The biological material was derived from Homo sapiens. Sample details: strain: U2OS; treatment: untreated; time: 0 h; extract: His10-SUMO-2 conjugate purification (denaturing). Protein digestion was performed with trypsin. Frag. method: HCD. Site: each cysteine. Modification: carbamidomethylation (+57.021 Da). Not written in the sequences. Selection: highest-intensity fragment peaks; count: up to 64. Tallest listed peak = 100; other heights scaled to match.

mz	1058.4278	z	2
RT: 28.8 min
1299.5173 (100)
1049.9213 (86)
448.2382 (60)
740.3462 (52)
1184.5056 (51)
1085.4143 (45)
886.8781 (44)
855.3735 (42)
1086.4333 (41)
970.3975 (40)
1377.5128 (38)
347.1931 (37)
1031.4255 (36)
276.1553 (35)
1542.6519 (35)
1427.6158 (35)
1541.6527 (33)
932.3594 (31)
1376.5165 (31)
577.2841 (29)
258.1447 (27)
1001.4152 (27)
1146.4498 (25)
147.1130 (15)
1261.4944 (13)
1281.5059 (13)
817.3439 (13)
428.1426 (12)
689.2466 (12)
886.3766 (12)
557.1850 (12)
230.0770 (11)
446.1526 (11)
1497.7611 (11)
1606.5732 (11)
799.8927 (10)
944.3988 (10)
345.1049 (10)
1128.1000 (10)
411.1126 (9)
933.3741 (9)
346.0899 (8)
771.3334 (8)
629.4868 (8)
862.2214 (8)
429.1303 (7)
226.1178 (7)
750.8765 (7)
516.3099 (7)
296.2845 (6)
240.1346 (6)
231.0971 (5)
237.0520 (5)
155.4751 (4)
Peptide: DNDTENKDVDDDYETAEK (0.99)
Modified residues: none
Theoretical neutral mass: 2114.8400 Da
Error: +0.5 ppm
Source protein: AT-rich interactive domain-containing protein 4A (ARID4A, P29374)
Position in protein: 495-512
Organism: Homo sapiens
Precursor neutral mass: 2114.841 Da
Order not fixed by the main ion series: D1-N2
Labelled peaks: [(147.11, "y1"), (230.08, "b2"), (231.10, "internal-TE"), (258.14, "y2-18"), (276.16, "y2"), (345.10, "b3"), (346.09, "internal-DDD"), (347.19, "y3"), (428.14, "b4-18"), (429.13, "b4-17"), (446.15, "b4"), (448.24, "y4"), (557.19, "b5-18"), (577.28, "y5"), (689.25, "b6"), (740.35, "y6"), (771.33, "y13^2"), (817.34, "b7"), (855.37, "y7"), (886.38, "y15^2"), (932.36, "b8"), (970.40, "y8"), (1031.43, "b9"), (1049.92, "parent-17^2"), (1085.41, "y9"), (1146.45, "b10"), (1184.51, "y10"), (1261.49, "b11"), (1281.51, "y11-18"), (1299.52, "y11"), (1376.52, "b12"), (1377.51, "b12 13C"), (1427.62, "y12"), (1541.65, "y13"), (1542.65, "y13 13C")]